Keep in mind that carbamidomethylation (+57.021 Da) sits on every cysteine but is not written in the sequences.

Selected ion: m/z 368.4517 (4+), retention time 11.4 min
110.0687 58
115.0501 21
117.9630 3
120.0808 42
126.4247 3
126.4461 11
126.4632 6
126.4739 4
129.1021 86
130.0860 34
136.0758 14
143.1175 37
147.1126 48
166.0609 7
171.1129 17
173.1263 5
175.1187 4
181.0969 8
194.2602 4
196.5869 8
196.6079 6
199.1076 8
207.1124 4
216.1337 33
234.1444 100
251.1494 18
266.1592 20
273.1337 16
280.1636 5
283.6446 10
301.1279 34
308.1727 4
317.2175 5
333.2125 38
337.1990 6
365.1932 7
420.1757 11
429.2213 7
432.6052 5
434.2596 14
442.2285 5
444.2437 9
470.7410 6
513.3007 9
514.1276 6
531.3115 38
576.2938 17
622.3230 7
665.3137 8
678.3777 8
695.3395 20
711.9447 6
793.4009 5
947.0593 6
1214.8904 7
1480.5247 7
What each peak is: 110.0687 -> immonium H, 115.0501 -> b2, 120.0808 -> immonium F, 129.1021 -> y1-H2O, 130.0860 -> y1-NH3, 136.0758 -> immonium Y, 143.1175 -> int(GI-CO), 147.1126 -> y1, 171.1129 -> int(GI), 181.0969 -> int(PT-H2O), 199.1076 -> int(PT), 216.1337 -> y2-H2O, 234.1444 -> y2, 251.1494 -> int(IH), 266.1592 -> y5^2, 273.1337 -> int(HY-CO), 301.1279 -> int(HY), 308.1727 -> int(GIH), 333.2125 -> y3, 337.1990 -> a4, 365.1932 -> b4, 429.2213 -> int(YHK), 434.2596 -> y4, 442.2285 -> b12^3, 470.7410 -> b8^2, 513.3007 -> y5-H2O, 531.3115 -> y5, 576.2938 -> int(YHKF), 622.3230 -> y10^2, 665.3137 -> b6, 678.3777 -> y6, 793.4009 -> b7
Proposed sequence: GGIHYHKFPTVSK (prob. 99%)
Modifications: none
Calculated mass: 1469.7779 Da
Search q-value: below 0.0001
Species: Sordaria macrospora
Precursor neutral mass: 1469.778 Da

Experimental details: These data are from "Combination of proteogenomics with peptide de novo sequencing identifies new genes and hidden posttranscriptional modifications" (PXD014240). Organism(s): Sordaria macrospora. Recorded for this sample: strain: R19027 (wild type); genotype: wild type; genome: PRJNA391581; material: mycelium; time: 7 days; medium: BMM liquid medium; method: trypsin digestion, pH 8. Digestion protease: trypsin.